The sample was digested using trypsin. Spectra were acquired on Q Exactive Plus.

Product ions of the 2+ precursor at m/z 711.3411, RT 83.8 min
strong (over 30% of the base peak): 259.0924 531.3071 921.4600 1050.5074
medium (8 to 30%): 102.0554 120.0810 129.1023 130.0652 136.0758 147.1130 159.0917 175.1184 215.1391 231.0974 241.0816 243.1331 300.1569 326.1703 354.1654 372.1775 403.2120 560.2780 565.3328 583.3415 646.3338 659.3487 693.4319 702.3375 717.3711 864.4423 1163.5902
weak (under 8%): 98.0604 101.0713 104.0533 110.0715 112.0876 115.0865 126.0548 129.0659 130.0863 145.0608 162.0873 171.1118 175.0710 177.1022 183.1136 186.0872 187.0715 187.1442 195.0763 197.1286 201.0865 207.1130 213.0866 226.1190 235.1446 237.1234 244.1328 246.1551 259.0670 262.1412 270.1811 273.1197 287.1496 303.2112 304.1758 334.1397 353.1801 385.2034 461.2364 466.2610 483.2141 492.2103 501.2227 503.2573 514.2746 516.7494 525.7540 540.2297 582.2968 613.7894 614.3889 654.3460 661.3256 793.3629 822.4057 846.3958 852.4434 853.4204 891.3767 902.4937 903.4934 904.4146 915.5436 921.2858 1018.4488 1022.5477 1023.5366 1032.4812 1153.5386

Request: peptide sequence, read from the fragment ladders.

The neutral mass is 1420.668 Da for the 2+ precursor at m/z 711.3411.

y ladder, read from the C-terminal end, beginning with water plus a proton (19.018):
y1 147.1130: +128.0952 = K
y2 303.2112: +156.0982 = R
y4 531.3071: +228.0959 = possibly D + L/I, or E + V, or M + P, or N + N
y5 646.3338: +115.0267 = D
y6 717.3711: +71.0373 = A
y7 864.4423: +147.0712 = F
y8 921.4600: +57.0177 = G
y9 1050.5074: +129.0474 = E
y10 1163.5902: +113.0828 = L/I
Last y ion to whole peptide (MH+): 258.08 = tentatively E + E

b ions: N-terminus first, starting mass one proton (1.007):
b2 259.0924: +258.0851 = tentatively E + E
b3 372.1775: +113.0851 = L/I
b4 501.2227: +129.0452 = E
b(n) 891.3767: +390.1540 = an open gap

Sequence with mass gaps: <258.0851>LEGFAD<228.0959>RK. Leu and Ile weigh the same, so both are written L.

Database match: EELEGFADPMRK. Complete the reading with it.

The gap of 258.0851 is EE, calculated 258.085.
The gap of 228.0959 is PM, calculated 228.093.
Calculated mass 1420.666 Da; observed 1420.668 Da.

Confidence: very strong, 99%
Fragment matches: 531.3071 [y4], 921.4600 [y8], 259.0924 [b2], 1050.5074 [y9], 717.3711 [y6], 354.1654 [b3-H2O], 243.1331 [internal EL], 231.0974 [a2], 241.0816 [b2-H2O], 129.1023 [y1-H2O], 646.3338 [y5], 1163.5902 [y10], 372.1775 [b3], 102.0554 [a1], 147.1130 [y1], 120.0810 [immonium F], 864.4423 [y7], 300.1569 [internal LEG], 215.1391 [internal EL-CO], 702.3375 [parent-H2O^2], 1032.4812 [y9-H2O], 540.2297 [b5-H2O], 501.2227 [b4], 130.0863 [y1-NH3], 461.2364 [y8^2], 334.1397 [internal EGF], 582.2968 [y10^2], 483.2141 [b4-H2O], 213.0866 [internal DP], 525.7540 [y9^2], 112.0876 [immonium R-NH3], 385.2034 [internal PMR], 187.0715 [internal EG], 303.2112 [y2], 514.2746 [y4-NH3], 104.0533 [immonium M], 516.7494 [y9-H2O^2], 891.3767 [b8]